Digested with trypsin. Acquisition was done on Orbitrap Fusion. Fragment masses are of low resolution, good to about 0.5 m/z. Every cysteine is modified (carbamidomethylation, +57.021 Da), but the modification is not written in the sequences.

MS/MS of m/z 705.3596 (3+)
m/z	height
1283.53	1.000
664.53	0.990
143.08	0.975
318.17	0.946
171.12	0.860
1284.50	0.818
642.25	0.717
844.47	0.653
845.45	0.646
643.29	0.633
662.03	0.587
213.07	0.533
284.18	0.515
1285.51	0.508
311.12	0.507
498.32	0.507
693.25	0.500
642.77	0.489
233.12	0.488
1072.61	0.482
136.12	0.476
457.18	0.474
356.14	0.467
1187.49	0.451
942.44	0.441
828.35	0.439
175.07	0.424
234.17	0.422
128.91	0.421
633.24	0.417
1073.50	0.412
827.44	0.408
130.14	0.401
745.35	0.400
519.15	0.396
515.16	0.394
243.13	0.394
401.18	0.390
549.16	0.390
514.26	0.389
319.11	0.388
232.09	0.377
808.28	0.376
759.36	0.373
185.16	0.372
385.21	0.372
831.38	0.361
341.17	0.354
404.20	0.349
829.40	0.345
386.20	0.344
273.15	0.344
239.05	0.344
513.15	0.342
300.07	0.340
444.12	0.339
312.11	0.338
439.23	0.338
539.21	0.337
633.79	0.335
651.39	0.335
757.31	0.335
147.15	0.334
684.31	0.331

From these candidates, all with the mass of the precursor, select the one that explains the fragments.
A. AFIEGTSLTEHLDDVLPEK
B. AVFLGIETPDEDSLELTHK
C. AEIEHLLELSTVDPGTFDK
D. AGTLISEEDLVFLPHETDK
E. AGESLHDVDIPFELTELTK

Best fit: B

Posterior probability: 99%
Fragment assignments: 147.15 y1 +K, 284.18 y2 +H, 385.21 y3 +T, 498.32 y4 +L, 827.44 y7 +SLE, 942.44 y8 +D, 1283.53 y11 +PDE, 642.25 y11^2+, 757.31 y13^2+ +ET, 171.12 b2 +AV, 318.17 b3 +F, 831.38 b8, 143.08 a2, 1284.50 y11 M+1